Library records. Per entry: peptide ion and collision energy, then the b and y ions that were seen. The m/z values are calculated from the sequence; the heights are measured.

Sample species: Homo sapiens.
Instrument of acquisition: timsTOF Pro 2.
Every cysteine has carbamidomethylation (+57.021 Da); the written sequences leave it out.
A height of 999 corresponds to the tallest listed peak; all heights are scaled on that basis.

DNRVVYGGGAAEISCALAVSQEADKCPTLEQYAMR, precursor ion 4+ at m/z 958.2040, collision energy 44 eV
[
377.197  544 y3
386.178  349 b3
459.725  707 b9^2+
485.247  479 b4
495.244  894 b10^2+
530.762  536 b11^2+
540.260  609 y4
554.776  447 y9^2+
584.315  487 b5
595.283  975 b12^2+
651.826  585 b13^2+
668.318  300 y5
695.341  861 b14^2+
698.839  487 y11^2+
747.378  747 b6
756.353  366 y12^2+
775.357  609 b15^2+
797.361  536 y6
810.875  495 b16^2+
856.393  536 y14^2+
902.936  398 b18^2+
910.445  495 y7
918.443  146 b9
920.422  747 y15^2+
952.470  439 b19^2+
963.938  528 y16^2+
989.480  487 b10
1011.493  179 y8
1013.472  422 y17^2+
1048.991  617 y18^2+
1060.517  959 b11
1105.533  569 y19^2+
1108.546  536 y9
1141.051  552 y20^2+
1189.560  439 b12
1217.569  471 b24^2+
1221.067  861 y21^2+
1264.583  812 y22^2+
1268.576  999 y10
1302.644  422 b13
1321.125  536 y23^2+
1361.632  374 b26^2+
1385.646  503 y24^2+
1389.676  463 b14
1421.164  650 y25^2+
1542.215  406 y29^2+
]

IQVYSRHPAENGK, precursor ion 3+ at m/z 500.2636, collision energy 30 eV
[
242.150  486 b2
308.158  729 y6^2+
318.177  243 y3
447.220  655 y4
498.254  412 y9^2+
518.257  344 y5
579.786  481 y10^2+
615.310  504 y6
629.320  999 y11^2+
648.328  380 b11^2+
693.350  339 y12^2+
747.415  348 b6
752.369  50 y7
884.474  206 b7
908.470  284 y8
1158.565  211 y10
1257.633  312 y11
]

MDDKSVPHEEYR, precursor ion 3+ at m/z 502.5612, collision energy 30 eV
[
338.182  359 y2
508.743  265 y8^2+
572.791  349 y9^2+
596.267  525 y4
630.304  333 y10^2+
676.297  307 b6
687.818  744 y11^2+
733.326  437 y5
830.379  999 y6
929.448  380 y7
1016.480  333 y8
]

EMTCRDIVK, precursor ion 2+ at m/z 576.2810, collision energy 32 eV
[
246.181  803 y2
359.265  908 y3
474.292  328 y4
630.393  440 y5
678.270  272 b5
790.424  412 y6
793.297  999 b6
891.472  685 y7
906.381  922 b7
1005.449  384 b8
]

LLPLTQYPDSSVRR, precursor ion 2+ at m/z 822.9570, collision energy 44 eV
[
324.228  970 b3
430.288  782 y3
538.360  637 b5
604.353  709 y5
829.482  999 b7
926.535  507 b8
979.496  825 y8
1041.562  565 b9
1208.602  594 y10
1418.739  622 y12
1470.795  984 b13
]

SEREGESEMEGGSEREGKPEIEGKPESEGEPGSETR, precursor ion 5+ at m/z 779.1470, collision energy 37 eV
[
388.164  891 b7^2+
646.315  330 y6
688.290  453 b6
832.380  999 y8
904.364  546 b8
961.422  476 y9
982.916  546 b18^2+
1035.405  453 b9
1164.447  400 b10
1274.550  223 y12
1278.490  938 b12
]

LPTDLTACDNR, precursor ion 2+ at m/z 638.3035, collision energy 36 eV
[
289.162  448 y2
312.192  586 b3
404.189  838 y3
427.219  597 b4
540.303  413 b5
564.219  626 y4
635.257  678 y5
712.388  270 b7
736.304  838 y6
849.388  362 y7
872.418  293 b8
964.415  999 y8
987.445  281 b9
1065.463  798 y9
1162.516  517 y10
]

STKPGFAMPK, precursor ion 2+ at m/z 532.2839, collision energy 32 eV
[
244.166  263 y2
375.206  279 y3
446.243  211 y4
593.312  183 y5
650.333  159 y6
689.362  36 b7
747.386  999 y7
820.402  239 b8
875.481  175 y8
976.528  131 y9
]

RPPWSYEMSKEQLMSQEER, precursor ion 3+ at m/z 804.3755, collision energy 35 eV
[
304.162  797 y2
537.293  939 b4
631.803  820 b10^2+
648.295  892 y5
696.324  773 b11^2+
760.354  999 b12^2+
779.335  464 y6
787.389  785 b6
882.416  297 b14^2+
892.419  226 y7
1047.472  500 b8
1054.482  678 b17^2+
1128.009  761 y18^2+
1134.504  416 b9
1149.521  595 y9
]

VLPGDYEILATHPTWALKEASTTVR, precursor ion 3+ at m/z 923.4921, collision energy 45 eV
[
382.201  759 y7^2+
476.283  392 y4
563.315  296 y5
634.352  599 y6
645.324  791 b6
763.394  727 y7
774.367  280 b7
798.928  719 y14^2+
847.433  368 b15^2+
849.452  655 y15^2+
884.971  360 y16^2+
887.451  336 b8
891.489  480 y8
941.513  783 y17^2+
998.055  599 y18^2+
1000.535  176 b9
1004.573  296 y9
1144.108  200 y20^2+
1172.620  488 b11
1197.621  431 b22^2+
1201.621  464 y21^2+
1248.145  416 b23^2+
1278.658  999 y23^2+
1309.679  232 b12
1362.738  200 y12
1459.790  176 y13
1507.779  80 b14
1697.897  392 y15
]

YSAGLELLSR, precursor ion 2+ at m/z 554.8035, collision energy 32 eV
[
262.151  359 y2
375.235  438 y3
379.161  350 b4
488.319  217 y4
617.362  999 y5
730.446  305 y6
787.467  394 y7
858.504  433 y8
945.536  714 y9
]

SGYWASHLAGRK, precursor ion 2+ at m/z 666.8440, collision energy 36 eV
[
494.203  505 b4
544.357  999 y5
681.415  867 y6
768.448  746 y7
789.331  450 b7
839.485  790 y8
1025.564  395 y9
]

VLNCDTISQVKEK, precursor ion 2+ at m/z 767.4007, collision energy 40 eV
[
404.250  999 y3
487.233  639 b4
503.319  532 y4
631.377  668 y5
703.308  295 b6
718.409  467 y6
816.392  431 b7
831.493  431 y7
932.541  431 y8
1031.483  481 b9
1047.568  251 y9
1207.599  295 y10
1321.642  402 y11
1434.726  410 y12
]